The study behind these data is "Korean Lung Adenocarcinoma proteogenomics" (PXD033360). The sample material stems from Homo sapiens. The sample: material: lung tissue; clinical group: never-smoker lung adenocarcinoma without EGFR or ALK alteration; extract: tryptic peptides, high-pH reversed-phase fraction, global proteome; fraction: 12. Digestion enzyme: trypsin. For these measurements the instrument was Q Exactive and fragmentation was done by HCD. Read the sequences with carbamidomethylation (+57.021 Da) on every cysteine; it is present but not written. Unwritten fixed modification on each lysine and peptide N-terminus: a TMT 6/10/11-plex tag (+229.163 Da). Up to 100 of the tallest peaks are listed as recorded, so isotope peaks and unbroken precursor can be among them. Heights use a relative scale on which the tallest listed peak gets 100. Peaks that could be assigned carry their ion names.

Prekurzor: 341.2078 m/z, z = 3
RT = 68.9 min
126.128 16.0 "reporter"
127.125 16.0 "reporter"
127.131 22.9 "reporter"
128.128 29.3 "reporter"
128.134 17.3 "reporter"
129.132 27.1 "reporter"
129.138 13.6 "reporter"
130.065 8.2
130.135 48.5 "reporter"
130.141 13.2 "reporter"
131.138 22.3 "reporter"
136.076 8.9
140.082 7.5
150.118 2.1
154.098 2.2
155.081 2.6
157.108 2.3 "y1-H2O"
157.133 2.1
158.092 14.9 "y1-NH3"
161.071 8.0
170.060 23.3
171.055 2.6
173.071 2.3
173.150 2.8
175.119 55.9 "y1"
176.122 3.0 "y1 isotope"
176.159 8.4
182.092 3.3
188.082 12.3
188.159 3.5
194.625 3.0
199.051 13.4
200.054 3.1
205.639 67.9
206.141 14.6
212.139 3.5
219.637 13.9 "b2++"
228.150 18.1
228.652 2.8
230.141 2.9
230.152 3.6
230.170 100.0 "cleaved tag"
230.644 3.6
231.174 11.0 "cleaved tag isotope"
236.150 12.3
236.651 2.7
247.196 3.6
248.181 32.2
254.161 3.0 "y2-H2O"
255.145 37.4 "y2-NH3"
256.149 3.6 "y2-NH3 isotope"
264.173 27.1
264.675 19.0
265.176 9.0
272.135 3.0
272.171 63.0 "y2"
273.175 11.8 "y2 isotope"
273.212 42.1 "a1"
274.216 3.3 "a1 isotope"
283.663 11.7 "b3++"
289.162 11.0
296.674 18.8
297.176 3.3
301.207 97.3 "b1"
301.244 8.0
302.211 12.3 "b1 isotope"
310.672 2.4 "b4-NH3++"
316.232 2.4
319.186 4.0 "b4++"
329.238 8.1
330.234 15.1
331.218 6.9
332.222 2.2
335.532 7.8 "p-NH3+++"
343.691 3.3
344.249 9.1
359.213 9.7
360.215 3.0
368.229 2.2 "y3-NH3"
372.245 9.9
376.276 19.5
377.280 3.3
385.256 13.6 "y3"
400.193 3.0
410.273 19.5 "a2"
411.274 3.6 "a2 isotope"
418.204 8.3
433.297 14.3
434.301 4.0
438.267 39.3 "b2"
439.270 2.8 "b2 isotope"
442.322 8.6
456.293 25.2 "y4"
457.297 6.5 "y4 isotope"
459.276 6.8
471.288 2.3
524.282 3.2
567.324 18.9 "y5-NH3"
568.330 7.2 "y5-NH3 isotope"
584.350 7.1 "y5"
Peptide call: AHQALPR
Confidence: secure
Precursor mass error: -1.5 ppm; Matched intensity: 62%; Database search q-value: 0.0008; Taxon: Homo sapiens; Neutral mass: 1020.602 Da; Order taken from the database: none